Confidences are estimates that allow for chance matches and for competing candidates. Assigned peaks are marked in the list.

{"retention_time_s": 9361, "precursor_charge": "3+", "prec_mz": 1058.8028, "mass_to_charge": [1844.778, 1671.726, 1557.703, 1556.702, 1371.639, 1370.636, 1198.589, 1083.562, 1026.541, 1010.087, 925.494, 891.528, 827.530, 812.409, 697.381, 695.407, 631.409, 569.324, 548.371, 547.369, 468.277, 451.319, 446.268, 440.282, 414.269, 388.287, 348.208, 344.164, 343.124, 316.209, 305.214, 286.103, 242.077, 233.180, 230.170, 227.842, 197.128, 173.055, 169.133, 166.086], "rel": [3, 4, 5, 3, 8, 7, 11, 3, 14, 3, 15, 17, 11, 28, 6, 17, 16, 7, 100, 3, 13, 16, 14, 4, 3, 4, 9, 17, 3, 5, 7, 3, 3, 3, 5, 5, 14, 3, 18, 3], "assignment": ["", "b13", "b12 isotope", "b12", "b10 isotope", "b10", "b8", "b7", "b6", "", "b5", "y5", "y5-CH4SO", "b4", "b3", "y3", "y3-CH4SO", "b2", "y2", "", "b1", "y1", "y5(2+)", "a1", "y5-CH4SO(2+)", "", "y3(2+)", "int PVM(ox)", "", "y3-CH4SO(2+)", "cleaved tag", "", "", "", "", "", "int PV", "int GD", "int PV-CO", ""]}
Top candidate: (tmtpro)-YTQDLTGDGDGEDGDGSDT(ph)PVM(ox)PK(tmtpro)
Confidence in the match: moderate
Other candidates: (tmtpro)-YTQDLTGDGDGEDGDGS(ph)DTPVM(ox)PK(tmtpro), very low
Protein match: DNA (cytosine-5)-methyltransferase 3B (DNMT3B, Q9UBC3) | Taxon: Homo sapiens | Precursor neutral mass: 3173.387 Da

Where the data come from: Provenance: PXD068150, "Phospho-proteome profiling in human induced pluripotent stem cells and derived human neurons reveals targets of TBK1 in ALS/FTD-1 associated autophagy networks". The sample originates from Homo sapiens. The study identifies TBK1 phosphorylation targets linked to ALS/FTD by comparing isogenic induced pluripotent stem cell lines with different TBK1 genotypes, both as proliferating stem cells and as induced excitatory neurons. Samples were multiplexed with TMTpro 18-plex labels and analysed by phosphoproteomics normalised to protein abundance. Proteolysis was carried out with trypsin. Precursors were fragmented using HCD.